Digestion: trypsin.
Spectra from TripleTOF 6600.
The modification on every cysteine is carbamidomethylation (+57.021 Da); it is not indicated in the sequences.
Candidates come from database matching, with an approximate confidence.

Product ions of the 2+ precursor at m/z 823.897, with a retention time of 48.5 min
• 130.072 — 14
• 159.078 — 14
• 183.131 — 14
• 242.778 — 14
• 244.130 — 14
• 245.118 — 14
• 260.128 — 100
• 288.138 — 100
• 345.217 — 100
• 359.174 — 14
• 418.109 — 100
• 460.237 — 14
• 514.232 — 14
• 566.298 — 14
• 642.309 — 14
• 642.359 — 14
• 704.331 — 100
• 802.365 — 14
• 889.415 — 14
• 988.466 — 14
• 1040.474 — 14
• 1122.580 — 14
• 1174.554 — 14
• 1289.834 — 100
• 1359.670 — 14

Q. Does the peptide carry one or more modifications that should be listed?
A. Negative.

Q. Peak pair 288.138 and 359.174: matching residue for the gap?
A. Taking the difference yields 71.036, in agreement with alanine (A), residue mass 71.037.

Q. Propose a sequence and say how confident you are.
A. TWANWVDSQVDPTK (confidence 99%)

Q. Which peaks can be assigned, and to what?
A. 345.217 [y3] | 460.237 [y4] | 889.415 [y8] | 988.466 [y9] | 1174.554 [y10] | 1359.670 [y12] | 288.138 [b2] | 359.174 [b3]

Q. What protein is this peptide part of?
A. Trichome birefringence-like N-terminal domain-containing protein (VitviT2T_017506, A0ABY9CUE3), residues 226 to 239 (shared; other genes: 1).

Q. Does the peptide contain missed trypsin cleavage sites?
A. None.